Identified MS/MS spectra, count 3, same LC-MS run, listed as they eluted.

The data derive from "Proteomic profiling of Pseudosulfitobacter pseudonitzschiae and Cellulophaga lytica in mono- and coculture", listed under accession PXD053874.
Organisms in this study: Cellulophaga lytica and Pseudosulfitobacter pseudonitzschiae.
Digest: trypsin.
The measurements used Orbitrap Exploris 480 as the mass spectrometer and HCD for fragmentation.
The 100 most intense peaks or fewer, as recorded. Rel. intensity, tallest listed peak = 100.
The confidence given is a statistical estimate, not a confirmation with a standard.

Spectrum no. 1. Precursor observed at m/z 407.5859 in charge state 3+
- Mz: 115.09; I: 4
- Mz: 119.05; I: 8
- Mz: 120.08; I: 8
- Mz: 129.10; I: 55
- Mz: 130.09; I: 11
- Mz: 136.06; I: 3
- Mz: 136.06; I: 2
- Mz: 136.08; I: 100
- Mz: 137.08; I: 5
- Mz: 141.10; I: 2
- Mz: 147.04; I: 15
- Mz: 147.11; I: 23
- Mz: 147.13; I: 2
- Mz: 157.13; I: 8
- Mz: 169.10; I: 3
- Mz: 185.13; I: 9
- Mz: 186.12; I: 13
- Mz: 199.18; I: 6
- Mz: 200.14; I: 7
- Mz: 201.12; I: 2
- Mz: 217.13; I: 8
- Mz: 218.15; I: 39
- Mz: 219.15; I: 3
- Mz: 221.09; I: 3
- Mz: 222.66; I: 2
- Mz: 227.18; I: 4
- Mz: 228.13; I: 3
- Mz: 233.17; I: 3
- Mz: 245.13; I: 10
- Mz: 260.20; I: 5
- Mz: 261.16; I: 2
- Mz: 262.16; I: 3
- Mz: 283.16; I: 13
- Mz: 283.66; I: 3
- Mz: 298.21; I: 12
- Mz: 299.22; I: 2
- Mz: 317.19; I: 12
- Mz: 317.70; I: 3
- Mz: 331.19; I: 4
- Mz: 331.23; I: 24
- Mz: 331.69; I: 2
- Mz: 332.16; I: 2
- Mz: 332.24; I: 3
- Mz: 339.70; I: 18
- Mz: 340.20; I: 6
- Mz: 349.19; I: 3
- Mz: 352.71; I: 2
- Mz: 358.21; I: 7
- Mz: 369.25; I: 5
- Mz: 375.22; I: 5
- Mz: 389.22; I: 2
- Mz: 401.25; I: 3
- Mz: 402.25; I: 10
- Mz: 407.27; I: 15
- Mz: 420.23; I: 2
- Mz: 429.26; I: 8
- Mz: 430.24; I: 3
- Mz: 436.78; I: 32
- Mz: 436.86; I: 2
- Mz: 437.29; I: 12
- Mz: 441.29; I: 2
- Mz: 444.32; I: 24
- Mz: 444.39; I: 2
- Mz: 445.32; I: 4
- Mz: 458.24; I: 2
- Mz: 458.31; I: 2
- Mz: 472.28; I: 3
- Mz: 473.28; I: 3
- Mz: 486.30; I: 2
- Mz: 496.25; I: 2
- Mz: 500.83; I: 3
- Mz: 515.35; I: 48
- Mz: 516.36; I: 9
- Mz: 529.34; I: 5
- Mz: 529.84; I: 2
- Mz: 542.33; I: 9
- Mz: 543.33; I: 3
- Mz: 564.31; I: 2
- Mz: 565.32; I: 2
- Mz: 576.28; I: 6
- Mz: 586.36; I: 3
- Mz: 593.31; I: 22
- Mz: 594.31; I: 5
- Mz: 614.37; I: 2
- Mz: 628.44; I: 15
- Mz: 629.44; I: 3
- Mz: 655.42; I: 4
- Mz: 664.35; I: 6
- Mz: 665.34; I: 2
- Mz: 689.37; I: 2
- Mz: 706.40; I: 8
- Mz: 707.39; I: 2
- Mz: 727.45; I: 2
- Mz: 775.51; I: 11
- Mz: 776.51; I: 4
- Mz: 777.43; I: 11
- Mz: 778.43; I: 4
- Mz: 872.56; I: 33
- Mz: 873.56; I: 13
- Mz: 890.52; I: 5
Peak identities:
ion	m/z
y1	147.11
y2	218.15
y3	331.23
y4	444.32
y4++	222.66
y5	515.35
y6	628.44
y7	775.51
y8	872.56
y8++	436.78
y9++	500.83
y10++	529.34
b2	221.09
b3	349.19
b5	593.31
b6	706.40
b7	777.43
b7++	389.22
b8	890.52
y1-H2O	129.10
y1-NH3	130.09
y2-H2O	200.14
y2-NH3	201.12
b3-NH3	332.16
b5-NH3	576.28
b6-NH3	689.37
a5	565.32
internal LA-CO	157.13
internal LA	185.13
internal GK	186.12
internal LI-CO	199.18
internal PF-CO	217.13
internal LI	227.18
internal FL-CO	233.17
internal PF	245.13
internal FL	261.16
internal LAL	298.21
internal PFL	358.21
internal ALIA	369.25
internal GKPF	430.24
internal PFLAL	542.33
internal PFLALI	655.42
F immonium	120.08
Y immonium	136.08
Y immonium isotope	137.08
y2 isotope	219.15
internal LAL isotope	299.22
y3 isotope	332.24
y8++ isotope	437.29
y4 isotope	445.32
y5 isotope	516.36
internal PFLAL isotope	543.33
b5 isotope	594.31
y6 isotope	629.44
b6 isotope	707.39
y7 isotope	776.51
b7 isotope	778.43
y8 isotope	873.56
Likeliest peptide: YGKPFLALIAK
ID confidence: 99%
Mods: none
Theoretical neutral mass: 1219.7329 Da
Precursor mass error: +2.4 ppm
Bond coverage: 10 of 10
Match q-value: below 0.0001
Measured neutral mass: 1219.736 Da
Stretches of unproven order: none

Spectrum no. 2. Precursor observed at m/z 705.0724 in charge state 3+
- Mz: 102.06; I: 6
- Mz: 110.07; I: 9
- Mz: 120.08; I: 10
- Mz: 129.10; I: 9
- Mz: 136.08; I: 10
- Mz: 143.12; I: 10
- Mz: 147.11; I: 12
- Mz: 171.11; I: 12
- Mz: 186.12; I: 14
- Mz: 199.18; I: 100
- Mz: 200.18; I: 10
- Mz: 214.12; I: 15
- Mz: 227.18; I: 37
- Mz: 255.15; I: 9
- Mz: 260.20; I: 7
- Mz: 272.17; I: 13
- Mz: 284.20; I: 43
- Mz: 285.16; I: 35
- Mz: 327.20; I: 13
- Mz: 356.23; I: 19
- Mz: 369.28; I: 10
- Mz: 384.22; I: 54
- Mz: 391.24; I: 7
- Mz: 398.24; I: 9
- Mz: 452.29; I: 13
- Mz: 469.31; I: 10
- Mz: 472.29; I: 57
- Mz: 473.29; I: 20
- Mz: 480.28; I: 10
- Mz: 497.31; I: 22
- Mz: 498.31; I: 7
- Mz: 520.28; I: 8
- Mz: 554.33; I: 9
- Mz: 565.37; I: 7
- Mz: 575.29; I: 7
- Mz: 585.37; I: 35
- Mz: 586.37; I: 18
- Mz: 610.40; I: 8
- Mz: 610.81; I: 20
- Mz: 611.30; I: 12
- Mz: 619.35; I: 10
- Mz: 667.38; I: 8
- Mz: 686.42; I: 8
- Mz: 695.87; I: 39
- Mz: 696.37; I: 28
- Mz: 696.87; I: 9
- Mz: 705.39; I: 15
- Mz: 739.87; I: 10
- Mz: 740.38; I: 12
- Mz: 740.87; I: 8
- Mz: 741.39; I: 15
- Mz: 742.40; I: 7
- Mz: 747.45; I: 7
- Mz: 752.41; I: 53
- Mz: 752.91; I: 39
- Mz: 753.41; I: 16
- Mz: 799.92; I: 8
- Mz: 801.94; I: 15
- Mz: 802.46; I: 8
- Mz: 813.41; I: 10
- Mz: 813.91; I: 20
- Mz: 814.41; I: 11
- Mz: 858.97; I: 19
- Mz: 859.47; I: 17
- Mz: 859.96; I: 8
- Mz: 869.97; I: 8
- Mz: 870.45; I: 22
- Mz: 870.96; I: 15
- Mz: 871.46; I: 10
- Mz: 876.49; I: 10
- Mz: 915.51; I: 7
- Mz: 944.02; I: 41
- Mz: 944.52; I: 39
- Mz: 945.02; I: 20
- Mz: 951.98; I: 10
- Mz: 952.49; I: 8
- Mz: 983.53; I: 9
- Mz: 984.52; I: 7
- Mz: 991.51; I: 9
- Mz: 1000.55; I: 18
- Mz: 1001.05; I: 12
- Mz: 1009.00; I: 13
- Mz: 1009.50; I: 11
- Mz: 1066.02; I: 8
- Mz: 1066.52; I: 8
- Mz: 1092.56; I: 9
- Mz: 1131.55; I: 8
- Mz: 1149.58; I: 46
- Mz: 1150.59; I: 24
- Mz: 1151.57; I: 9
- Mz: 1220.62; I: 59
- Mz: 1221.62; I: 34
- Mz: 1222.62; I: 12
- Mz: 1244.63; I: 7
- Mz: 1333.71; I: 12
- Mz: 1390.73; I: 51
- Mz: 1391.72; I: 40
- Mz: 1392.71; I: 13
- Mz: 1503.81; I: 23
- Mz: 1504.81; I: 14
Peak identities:
ion	m/z
y1	147.11
y2	260.20
y3	391.24
y4	520.28
y5	619.35
y6	747.45
y7	876.49
y8	991.51
y9	1092.56
y10	1149.58
y10++	575.29
y11	1220.62
y11++	610.81
y12	1333.71
y13	1390.73
y13++	695.87
y14	1503.81
y14++	752.41
y15++	801.94
y16++	858.97
y17++	915.51
y18++	944.02
y19++	1000.55
y19+++	667.38
b2	227.18
b3	284.20
b6	610.40
y1-H2O	129.10
a2	199.18
internal LG-CO	143.12
internal LG	171.11
internal NV-CO	186.12
internal NV	214.12
internal GLN	285.16
internal LNV	327.20
internal GLNV	384.22
internal LGLN	398.24
E immonium	102.06
a2 isotope	200.18
y13++ isotope	696.37
y13++ 2nd isotope	696.87
y14++ isotope	752.91
y14++ 2nd isotope	753.41
y16++ isotope	859.47
y16++ 2nd isotope	859.96
y18++ isotope	944.52
y18++ 2nd isotope	945.02
y19++ isotope	1001.05
y10 isotope	1150.59
y11 isotope	1221.62
y11 2nd isotope	1222.62
y13 isotope	1391.72
y14 isotope	1504.81
Likeliest peptide: ILGLNVIGIAGTDEKVEMLK
ID confidence: 99%
Mods: none
Theoretical neutral mass: 2112.1864 Da
Precursor mass error: +4.2 ppm
Bond coverage: 19 of 19
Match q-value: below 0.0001
Measured neutral mass: 2112.195 Da
Stretches of unproven order: none

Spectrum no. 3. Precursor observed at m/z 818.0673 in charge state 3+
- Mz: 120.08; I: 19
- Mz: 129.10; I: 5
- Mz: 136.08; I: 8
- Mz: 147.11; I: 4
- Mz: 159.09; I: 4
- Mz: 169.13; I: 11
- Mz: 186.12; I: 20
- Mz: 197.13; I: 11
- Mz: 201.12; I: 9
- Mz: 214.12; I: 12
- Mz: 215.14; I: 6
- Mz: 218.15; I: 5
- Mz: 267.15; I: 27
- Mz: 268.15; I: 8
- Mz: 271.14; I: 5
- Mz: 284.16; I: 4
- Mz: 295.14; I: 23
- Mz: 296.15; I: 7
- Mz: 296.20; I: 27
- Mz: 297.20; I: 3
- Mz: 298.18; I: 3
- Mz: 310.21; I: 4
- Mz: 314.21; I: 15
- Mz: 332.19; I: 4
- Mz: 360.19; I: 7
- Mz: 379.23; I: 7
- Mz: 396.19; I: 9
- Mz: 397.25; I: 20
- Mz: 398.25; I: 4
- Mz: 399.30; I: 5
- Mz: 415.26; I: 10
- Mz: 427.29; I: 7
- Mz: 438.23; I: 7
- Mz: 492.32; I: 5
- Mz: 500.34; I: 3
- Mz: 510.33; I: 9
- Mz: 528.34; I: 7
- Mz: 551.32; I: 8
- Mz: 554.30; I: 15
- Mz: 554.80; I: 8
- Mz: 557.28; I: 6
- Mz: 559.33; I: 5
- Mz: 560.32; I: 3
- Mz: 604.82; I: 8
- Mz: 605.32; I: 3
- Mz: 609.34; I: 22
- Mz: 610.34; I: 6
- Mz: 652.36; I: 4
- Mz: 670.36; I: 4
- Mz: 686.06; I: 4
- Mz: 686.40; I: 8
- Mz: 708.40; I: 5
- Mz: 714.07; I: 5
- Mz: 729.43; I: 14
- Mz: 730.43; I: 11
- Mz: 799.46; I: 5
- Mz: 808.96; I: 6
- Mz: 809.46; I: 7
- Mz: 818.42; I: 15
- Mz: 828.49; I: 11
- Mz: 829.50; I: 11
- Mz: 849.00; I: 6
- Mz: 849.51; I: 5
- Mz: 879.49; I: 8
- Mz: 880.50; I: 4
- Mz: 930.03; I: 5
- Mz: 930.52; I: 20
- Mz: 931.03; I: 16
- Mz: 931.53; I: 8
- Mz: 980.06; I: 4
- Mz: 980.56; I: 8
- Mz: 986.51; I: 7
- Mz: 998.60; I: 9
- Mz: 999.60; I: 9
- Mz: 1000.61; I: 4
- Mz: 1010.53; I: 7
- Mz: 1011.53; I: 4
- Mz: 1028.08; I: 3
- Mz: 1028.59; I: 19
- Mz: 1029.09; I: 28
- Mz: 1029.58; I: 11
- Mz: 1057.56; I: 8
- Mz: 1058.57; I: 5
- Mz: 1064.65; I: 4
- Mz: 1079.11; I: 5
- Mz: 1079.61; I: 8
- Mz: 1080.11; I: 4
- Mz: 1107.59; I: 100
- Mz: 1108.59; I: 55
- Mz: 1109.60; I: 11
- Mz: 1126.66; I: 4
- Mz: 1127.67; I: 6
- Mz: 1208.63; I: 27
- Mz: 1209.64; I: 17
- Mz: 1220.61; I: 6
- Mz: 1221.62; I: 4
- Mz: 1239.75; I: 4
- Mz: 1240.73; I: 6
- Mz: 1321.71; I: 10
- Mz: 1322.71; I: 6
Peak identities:
ion	m/z
y1	147.11
y5	609.34
y6	708.40
y8	986.51
y9	1057.56
y10	1220.61
b2	214.12
b3	271.14
y1-H2O	129.10
a2	186.12
F immonium	120.08
Y immonium	136.08
W immonium	159.09
y5 isotope	610.34
y9 isotope	1058.57
y10 isotope	1221.62
Likeliest peptide: NVGYIEGNAWQYAFMVPHDIK
ID confidence: 90%
Mods: none
Theoretical neutral mass: 2451.1682 Da
Precursor mass error: +4.9 ppm
Bond coverage: 8 of 20
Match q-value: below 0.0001
Measured neutral mass: 2451.180 Da
Stretches of unproven order: N1-V2, Y4-Q11, F14-M15, P17-I20
Likely co-fragmented peptide: LSILTPMGTAVIGYAK [z=2] - b2 201.12, y2 218.15, b3 314.21, b4 427.29, y4 438.23, b5 528.34, y5 551.32, y9 879.49, y10 1010.53, y11 1107.59, y12 1208.63, y13 1321.71